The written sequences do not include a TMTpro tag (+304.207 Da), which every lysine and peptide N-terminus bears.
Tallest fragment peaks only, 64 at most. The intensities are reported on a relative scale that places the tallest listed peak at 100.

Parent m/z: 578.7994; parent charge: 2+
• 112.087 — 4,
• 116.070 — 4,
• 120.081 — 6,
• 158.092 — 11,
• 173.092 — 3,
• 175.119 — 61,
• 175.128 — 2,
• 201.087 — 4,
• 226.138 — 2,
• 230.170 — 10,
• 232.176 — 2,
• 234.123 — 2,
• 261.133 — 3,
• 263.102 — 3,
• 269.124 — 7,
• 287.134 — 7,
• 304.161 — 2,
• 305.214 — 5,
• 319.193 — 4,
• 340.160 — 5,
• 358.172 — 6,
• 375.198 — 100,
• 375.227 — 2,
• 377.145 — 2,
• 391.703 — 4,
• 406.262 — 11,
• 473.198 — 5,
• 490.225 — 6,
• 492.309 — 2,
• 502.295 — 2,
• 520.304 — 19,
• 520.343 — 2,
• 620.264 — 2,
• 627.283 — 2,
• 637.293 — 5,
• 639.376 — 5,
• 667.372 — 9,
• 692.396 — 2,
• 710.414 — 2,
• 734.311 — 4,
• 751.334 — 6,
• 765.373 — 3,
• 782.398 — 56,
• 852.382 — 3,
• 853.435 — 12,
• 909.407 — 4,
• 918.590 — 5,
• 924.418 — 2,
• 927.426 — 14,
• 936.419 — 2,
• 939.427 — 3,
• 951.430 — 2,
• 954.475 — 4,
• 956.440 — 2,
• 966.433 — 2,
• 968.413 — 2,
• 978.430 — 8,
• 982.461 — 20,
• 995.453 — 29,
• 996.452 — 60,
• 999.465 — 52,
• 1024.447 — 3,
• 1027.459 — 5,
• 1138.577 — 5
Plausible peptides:
1. TNFDAER (99%)
Mods: only the fixed ones; Precursor mass error: -0.2 ppm; Share of listed intensity explained: 56%; Bond coverage: 6 of 6; Organism: Mus musculus; Measured neutral mass: 1155.584 Da; Stretches of unproven order: none
Fragment assignments:
• 112.087 — 4 (imm. R-NH3),
• 116.070 — 4 (none),
• 120.081 — 6 (imm. F),
• 158.092 — 11 (y1-NH3),
• 173.092 — 3 (int(AE-CO)),
• 175.119 — 61 (y1),
• 175.128 — 2 (none),
• 201.087 — 4 (int(AE)),
• 226.138 — 2 (none),
• 230.170 — 10 (none),
• 232.176 — 2 (none),
• 234.123 — 2 (none),
• 261.133 — 3 (none),
• 263.102 — 3 (int(FD)),
• 269.124 — 7 (none),
• 287.134 — 7 (y2-NH3),
• 304.161 — 2 (y2),
• 305.214 — 5 (whole tag),
• 319.193 — 4 (none),
• 340.160 — 5 (none),
• 358.172 — 6 (y3-NH3),
• 375.198 — 100 (y3),
• 375.227 — 2 (none),
• 377.145 — 2 (int(NFD)),
• 391.703 — 4 (none),
• 406.262 — 11 (b1),
• 473.198 — 5 (y4-NH3),
• 490.225 — 6 (y4),
• 492.309 — 2 (a2),
• 502.295 — 2 (b2-H2O),
• 520.304 — 19 (b2),
• 520.343 — 2 (none),
• 620.264 — 2 (y5-NH3),
• 627.283 — 2 (none),
• 637.293 — 5 (y5),
• 639.376 — 5 (a3),
• 667.372 — 9 (b3),
• 692.396 — 2 (none),
• 710.414 — 2 (none),
• 734.311 — 4 (y6-NH3),
• 751.334 — 6 (y6),
• 765.373 — 3 (b4-NH3),
• 782.398 — 56 (b4),
• 852.382 — 3 (none),
• 853.435 — 12 (b5),
• 909.407 — 4 (none),
• 918.590 — 5 (none),
• 924.418 — 2 (none),
• 927.426 — 14 (none),
• 936.419 — 2 (none),
• 939.427 — 3 (none),
• 951.430 — 2 (none),
• 954.475 — 4 (none),
• 956.440 — 2 (none),
• 966.433 — 2 (none),
• 968.413 — 2 (none),
• 978.430 — 8 (none),
• 982.461 — 20 (none),
• 995.453 — 29 (none),
• 996.452 — 60 (none),
• 999.465 — 52 (none),
• 1024.447 — 3 (none),
• 1027.459 — 5 (none),
• 1138.577 — 5 (none)

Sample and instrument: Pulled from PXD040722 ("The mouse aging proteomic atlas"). The sample was obtained from Mus musculus. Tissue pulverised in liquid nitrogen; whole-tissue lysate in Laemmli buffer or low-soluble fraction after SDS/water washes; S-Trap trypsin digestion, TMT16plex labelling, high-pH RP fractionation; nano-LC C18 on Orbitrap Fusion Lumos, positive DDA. Recorded for this sample: strain: C57BL/6J; genotype: wild type; mixed in run: ages 6, 15, 24 and 30 months. Digestion: trypsin. Note that the instrument was Orbitrap Fusion Lumos.